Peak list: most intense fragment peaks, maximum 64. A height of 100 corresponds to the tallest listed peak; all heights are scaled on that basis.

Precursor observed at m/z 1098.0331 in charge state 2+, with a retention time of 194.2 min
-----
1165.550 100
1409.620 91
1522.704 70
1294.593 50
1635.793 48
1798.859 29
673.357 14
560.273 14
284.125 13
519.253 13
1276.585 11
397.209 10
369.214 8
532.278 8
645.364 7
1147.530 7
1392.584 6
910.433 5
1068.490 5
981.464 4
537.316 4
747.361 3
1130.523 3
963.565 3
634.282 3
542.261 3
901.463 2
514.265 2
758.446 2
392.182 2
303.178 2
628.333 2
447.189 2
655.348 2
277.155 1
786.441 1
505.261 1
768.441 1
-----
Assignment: PADIYLIDEPSAYLDSEQR
Assignment confidence: almost certain
PTMs: none
Matched intensity: 97%
Stretches of unproven order: P1-D3, S16-E17, Q18-R19
Peak assignments: y2 at 303.18 | y4 at 519.25 | y5 at 634.28 | y6 at 747.36 | y7 at 910.43 | y8 at 981.46 | y9 at 1068.49 | y10 at 1165.55 | y11 at 1294.59 | y12 at 1409.62 | y13 at 1522.70 | y14 at 1635.79 | y15 at 1798.86 | b3 at 284.13 | b4 at 397.21 | b5 at 560.27 | b6 at 673.36 | b7 at 786.44 | b8 at 901.46 | y10-H2O at 1147.53 | y11-H2O at 1276.59 | y12-NH3 at 1392.58 | b5-H2O at 542.26 | b6-H2O at 655.35 | a4 at 369.21 | a5 at 532.28 | a6 at 645.36 | a7 at 758.45 | int(IY) at 277.16 | int(DIY) at 392.18

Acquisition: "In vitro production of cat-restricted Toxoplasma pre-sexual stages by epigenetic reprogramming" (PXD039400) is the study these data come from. The study's record names Homo sapiens and Toxoplasma gondii RH. Infected human fibroblasts were lysed in cell lysis buffer. Proteins were stacked on a NuPAGE gel and digested in-gel with trypsin. NanoLC-MS/MS used a 200 cm µPAC column, a 360-min gradient and a Q Exactive HF. Conditions of this sample: strain: RH AP2XII-1 mAID / AP2XI-2 mAID; material: infected human foreskin fibroblast cells; genotype: AP2XII-1 and AP2XI-2 conditional double knockdown (auxin-inducible degron); treatment: indole-3-acetic acid (AP2 depletion); time: 48 h; medium: DMEM with 10% fetal bovine serum. The proteins were cleaved with trypsin. Spectra were acquired on Q Exactive HF.